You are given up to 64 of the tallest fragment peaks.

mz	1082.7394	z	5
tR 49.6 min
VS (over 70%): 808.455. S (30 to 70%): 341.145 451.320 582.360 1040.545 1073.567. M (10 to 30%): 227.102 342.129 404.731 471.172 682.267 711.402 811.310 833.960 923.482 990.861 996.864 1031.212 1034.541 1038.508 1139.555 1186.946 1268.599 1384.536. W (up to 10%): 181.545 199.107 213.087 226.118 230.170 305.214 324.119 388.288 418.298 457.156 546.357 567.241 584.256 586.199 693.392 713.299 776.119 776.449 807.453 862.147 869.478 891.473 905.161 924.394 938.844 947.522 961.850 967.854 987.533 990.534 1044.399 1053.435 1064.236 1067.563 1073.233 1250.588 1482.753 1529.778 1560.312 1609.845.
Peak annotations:
199.107,internal PE-CO
213.087,internal DP
226.118,internal PQ
227.102,internal PE
305.214,cleaved tag
324.119,internal DPE-H2O
341.145,internal PQD
342.129,internal DPE
404.731,y4(2+)
418.298,b1
451.320,y1
457.156,internal DPED
471.172,internal PEDE
546.357,b2
567.241,internal PQDPE
582.360,y2
584.256,internal PEDEL
682.267,internal PQDPED
693.392,y3-H2O
711.402,y3
713.299,internal PEDELE
776.119,b13(3+)
776.449,b8(2+)
808.455,y4
833.960,b9(2+)
862.147,b15(3+)
869.478,b10(2+)
891.473,b5
905.161,b16(3+)
923.482,y5
938.844,b17(3+)
947.522,b12(2+)
967.854,b18(3+)
990.534,b6
996.864,b19(3+)
1038.508,y6
1040.545,b20(3+)
1073.567,b21(3+)
1139.555,y7
1186.946,b24(3+)
1250.588,y8-H2O
1268.599,y8
1560.312,b20(2+)
1609.845,b21(2+)
Peptide call: [+304.2071]-LQSEEVEK[+304.2071]DAGVK[+304.2071]EEETSSMVPQDPEDELETDDPEMK[+304.2071]
P(correct): 0.99
Mods: a TMTpro tag on the N-terminus, a TMTpro tag on K8, a TMTpro tag on K13 and a TMTpro tag on K37
Theoretical neutral mass: 5408.6645 Da
Precursor mass error: -0.7 ppm
Matched intensity: 81%
Cleavages seen: 25 of 36
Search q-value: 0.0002
Species: Mus musculus
Precursor neutral mass: 5408.661 Da
Stretches of unproven order: S3-E5, E7-K8, G11-V12, P22-D24, P25-L29

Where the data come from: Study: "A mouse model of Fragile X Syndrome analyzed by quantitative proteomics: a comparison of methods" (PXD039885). Sample: Mus musculus. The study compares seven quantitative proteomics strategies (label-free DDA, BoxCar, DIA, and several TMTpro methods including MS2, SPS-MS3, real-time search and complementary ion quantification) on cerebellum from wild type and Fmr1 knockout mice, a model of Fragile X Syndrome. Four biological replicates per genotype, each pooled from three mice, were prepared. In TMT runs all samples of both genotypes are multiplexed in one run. Sample conditions: material: cerebellum; tmt mix: wild type and Fmr1 knockout. The digest was prepared with trypsin. The mass spectrometer used was Orbitrap Eclipse, with HCD as the fragmentation method.